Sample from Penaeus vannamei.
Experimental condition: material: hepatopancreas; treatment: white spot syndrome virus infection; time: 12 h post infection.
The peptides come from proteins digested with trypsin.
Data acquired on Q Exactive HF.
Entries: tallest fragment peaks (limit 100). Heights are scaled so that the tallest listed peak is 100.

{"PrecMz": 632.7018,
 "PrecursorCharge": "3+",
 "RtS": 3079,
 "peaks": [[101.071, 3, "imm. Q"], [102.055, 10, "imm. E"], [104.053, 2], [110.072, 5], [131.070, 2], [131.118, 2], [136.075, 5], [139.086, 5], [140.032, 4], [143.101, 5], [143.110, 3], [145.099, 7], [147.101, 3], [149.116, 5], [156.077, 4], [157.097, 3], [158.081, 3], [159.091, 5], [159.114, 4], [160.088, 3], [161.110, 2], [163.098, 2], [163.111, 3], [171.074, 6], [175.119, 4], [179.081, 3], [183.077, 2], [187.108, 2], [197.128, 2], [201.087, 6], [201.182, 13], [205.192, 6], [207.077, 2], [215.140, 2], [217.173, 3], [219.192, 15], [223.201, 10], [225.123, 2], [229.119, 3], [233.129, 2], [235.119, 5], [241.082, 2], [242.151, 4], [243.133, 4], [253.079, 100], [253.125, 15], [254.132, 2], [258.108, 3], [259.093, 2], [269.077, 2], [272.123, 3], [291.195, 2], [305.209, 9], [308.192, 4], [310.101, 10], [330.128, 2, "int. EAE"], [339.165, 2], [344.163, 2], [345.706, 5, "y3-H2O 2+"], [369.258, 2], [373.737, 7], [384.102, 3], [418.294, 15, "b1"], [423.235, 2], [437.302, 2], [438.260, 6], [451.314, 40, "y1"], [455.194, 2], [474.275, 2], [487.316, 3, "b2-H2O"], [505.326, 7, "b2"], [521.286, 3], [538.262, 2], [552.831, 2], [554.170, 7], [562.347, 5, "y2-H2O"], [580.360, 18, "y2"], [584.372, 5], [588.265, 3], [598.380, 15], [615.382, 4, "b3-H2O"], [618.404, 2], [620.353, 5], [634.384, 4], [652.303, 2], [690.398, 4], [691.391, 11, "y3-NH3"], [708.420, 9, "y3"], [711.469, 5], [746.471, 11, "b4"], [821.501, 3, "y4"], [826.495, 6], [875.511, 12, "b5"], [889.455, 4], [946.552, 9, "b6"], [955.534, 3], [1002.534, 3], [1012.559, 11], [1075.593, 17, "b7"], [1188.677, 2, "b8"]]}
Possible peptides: {"[iTRAQ8plex]-LSQIEAELQEK[iTRAQ8plex]": 0.99}
PTMs: an iTRAQ 8-plex tag on the N-terminus and an iTRAQ 8-plex tag on K11 | Formula: C69[13C]14H142N20[15N]2O27 | Monoisotopic mass: 1895.0825 Da | Mass error: +0.6 ppm | Intensity explained: 30% | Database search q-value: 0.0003 | Protein's organism: Penaeus vannamei | Order not fixed by the main ion series: Q3-I4